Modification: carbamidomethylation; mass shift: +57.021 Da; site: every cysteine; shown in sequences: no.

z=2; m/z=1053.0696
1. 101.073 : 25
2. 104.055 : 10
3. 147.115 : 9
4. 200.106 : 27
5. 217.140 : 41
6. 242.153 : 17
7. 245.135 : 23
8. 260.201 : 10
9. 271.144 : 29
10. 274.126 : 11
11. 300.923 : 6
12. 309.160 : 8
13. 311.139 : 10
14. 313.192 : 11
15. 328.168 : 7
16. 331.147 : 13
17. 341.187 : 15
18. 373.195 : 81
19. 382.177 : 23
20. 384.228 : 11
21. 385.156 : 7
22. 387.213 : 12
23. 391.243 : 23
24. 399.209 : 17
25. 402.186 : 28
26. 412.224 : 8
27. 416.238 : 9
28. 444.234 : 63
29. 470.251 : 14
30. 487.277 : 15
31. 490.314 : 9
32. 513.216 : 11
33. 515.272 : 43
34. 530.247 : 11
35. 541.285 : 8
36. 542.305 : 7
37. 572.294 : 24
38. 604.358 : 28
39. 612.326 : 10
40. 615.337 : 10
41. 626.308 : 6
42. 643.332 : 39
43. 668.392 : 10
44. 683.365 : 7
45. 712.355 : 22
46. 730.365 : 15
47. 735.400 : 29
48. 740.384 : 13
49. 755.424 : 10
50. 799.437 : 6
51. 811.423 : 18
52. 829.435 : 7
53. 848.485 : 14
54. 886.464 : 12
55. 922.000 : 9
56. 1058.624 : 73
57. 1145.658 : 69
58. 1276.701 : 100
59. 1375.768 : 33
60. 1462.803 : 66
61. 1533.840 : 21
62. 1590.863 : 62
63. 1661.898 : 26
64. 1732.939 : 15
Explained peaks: y1 +K 147.115, y2 +L 260.201, y3 +M 391.243, y4 +V 490.314, y5 +N 604.358, y6 +M 735.400, y7 +L 848.485, y9 +PL 1058.624, y10 +S 1145.658, y11 +M 1276.701, y12 +V 1375.768, y13 +S 1462.803, y14 +A 1533.840, y15 +G 1590.863, y16 +A 1661.898, y17 +A 1732.939, b2 +MI 245.135, b3 +Q 373.195, b4 +A 444.234, b5 +A 515.272, b6 +G 572.294, b7 +A 643.332, b8 +S 730.365, b9 +V 829.435, y18-H2O 2+ 922.000, b7-NH3 626.308, b8-H2O 712.355, b9-H2O 811.423, a2 217.140, a4 416.238, a5 487.277, a7 615.337, internal-QA 200.106, internal-IQ 242.153, internal-QAA 271.144, internal-IQA 313.192, internal-QAAG 328.168, internal-IQAA 384.228, internal-PLLMNV 668.392, Imm-Q 101.073, Imm-M 104.055
Top candidate: MIQAAGASVMSPLLMNVMLK
Confidence: 0.99
Close rivals: none close
Molecular formula: C91H161N23O25S4
Backbone bonds with an ion: 17 of 19
Species: Brochothrix thermosphacta
Residues the ladder does not order: M1-I2, P12-L13

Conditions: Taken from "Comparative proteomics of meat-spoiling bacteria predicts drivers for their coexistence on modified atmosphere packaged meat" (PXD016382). Recorded for this sample: material: bacterial cells; medium: meat simulation medium; time: exponential growth phase. The peptides come from proteins digested with trypsin. Acquisition: HCD on Q Exactive HF-X.